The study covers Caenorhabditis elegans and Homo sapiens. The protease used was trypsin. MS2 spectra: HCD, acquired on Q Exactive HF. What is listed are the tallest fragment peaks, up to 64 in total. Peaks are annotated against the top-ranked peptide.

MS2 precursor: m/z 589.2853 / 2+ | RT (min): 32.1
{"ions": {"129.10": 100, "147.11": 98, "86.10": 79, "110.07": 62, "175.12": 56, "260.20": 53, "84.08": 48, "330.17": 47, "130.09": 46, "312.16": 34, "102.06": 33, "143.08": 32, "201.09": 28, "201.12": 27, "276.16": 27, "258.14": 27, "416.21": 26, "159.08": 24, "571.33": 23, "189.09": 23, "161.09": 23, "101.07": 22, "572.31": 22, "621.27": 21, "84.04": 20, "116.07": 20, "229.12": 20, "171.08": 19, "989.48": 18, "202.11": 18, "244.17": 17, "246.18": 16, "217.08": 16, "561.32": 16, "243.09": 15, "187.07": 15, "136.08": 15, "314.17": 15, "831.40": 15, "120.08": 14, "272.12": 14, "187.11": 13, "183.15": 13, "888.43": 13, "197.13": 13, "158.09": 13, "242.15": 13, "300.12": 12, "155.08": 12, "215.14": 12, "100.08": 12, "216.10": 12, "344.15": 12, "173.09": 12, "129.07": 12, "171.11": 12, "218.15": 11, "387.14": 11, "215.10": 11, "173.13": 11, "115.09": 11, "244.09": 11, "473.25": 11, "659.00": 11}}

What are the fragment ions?
147.11 y1 +K
621.27 y5
831.40 y7 +PI
416.21 y7++
888.43 y8 +G
989.48 y9 +T
189.09 b2 +ST
129.10 y1-H2O
130.09 y1-NH3
258.14 y2-H2O
171.08 b2-H2O
272.12 b3-H2O
161.09 a2
312.16 internal ITD-H2O
330.17 internal ITD
84.04 immonium E-H2O
84.08 immonium K-NH3
86.10 immonium L/I
102.06 immonium E

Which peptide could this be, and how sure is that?
STTGPITDEEK (very strong, 99%)

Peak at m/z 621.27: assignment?
The peak at m/z 621.27 is the ion y5, which here means the last 5 residues (TDEEK), charge 1+.